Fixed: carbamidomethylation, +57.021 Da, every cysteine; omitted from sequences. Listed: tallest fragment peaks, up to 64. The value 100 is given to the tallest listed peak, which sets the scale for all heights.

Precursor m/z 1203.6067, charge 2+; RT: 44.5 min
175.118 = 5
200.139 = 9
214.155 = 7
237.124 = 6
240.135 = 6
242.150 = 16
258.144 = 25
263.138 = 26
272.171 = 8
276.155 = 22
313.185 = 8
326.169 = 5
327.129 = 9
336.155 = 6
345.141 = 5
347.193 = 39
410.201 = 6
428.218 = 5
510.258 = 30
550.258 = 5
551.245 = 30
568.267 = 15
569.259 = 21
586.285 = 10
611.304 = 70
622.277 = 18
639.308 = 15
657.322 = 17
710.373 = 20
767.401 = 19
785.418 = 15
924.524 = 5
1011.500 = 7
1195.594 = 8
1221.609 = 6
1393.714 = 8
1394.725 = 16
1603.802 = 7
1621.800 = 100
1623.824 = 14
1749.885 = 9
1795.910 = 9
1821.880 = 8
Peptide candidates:
#1 QLADGTAKPEVQDETLVTYAEK (confidence 99%)
PTMs: none
Chemical formula: C104H168N26O39
Monoisotopic mass: 2405.1962 Da
Precursor mass error: +1.1 ppm
Bond coverage: 12 of 21
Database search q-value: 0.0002
Organism: Escherichia coli
Measured neutral mass: 2405.199 Da
Peak labels: y14 1621.800 | y5 611.304 | y3 347.193 | y4 510.258 | y2-H2O 258.144 | y2 276.155 | b6-NH3 569.259 | y6 710.373 | b8-H2O 767.401 | b7 657.322 | b2 242.150 | b8 785.418 | b7-H2O 639.308 | b6-H2O 568.267 | b6 586.285 | y15 1749.885 | int AK 200.139 | b17 1795.910 | b3 313.185 | b10 1011.500 | a2 214.155 | y14-H2O 1603.802 | b4-H2O 410.201 | b12-NH3 1221.609 | int TYA 336.155 | b4 428.218 | int PEV 326.169 | int ADGT 345.141

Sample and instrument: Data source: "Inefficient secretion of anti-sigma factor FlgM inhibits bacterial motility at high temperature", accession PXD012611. Sample: Escherichia coli. Sample details: run type: fraction series; material: cells; pool: peptides of all growth temperatures (37°C and 42°C); extract: high pH reversed-phase peptide fraction. Protein digestion was performed with trypsin. Acquisition instrument: Q Exactive.